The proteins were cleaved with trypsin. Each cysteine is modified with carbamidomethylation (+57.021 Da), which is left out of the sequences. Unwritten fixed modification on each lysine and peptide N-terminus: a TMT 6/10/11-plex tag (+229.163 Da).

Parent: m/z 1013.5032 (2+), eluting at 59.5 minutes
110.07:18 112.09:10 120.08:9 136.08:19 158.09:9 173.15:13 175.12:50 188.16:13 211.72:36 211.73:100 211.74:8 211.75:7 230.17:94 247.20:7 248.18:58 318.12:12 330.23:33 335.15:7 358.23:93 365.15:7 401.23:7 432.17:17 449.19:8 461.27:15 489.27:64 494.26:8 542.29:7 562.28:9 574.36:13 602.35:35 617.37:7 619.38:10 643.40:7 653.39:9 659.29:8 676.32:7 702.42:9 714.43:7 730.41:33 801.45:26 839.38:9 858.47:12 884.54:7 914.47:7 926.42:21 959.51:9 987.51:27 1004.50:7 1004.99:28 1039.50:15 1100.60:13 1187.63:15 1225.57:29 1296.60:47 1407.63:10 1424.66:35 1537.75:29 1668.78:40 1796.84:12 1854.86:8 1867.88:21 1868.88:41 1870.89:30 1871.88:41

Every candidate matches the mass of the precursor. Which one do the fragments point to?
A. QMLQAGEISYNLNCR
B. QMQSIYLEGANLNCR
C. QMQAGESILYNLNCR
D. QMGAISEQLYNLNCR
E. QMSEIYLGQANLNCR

Option A.

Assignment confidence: very strong, 99%
Assignments:
- 230.17: cleaved tag
- 358.23: b1
- 489.27: b2
- 175.12: y1
- 1296.60: y11
- 1668.78: y14
- 602.35: b3
- 1424.66: y12
- 730.41: b4
- 330.23: a1
- 1537.75: y13
- 1225.57: y10
- 1004.99: parent-NH3++
- 987.51: b7
- 801.45: b5
- 926.42: y7
- 136.08: immonium Y
- 432.17: y3-NH3
- 1187.63: b9
- 461.27: a2
- 1039.50: y8
- 574.36: a3
- 1100.60: b8
- 858.47: b6
- 318.12: y2-NH3
- 1407.63: y12-NH3
- 112.09: immonium R-NH3
- 562.28: y4
- 839.38: y6
- 702.42: a4
- 158.09: y1-NH3
- 959.51: a7
- 659.29: y5-NH3
- 449.19: y3
- 676.32: y5
- 335.15: y2
- 365.15: int(SYN)
- 1004.50: parent-H2O++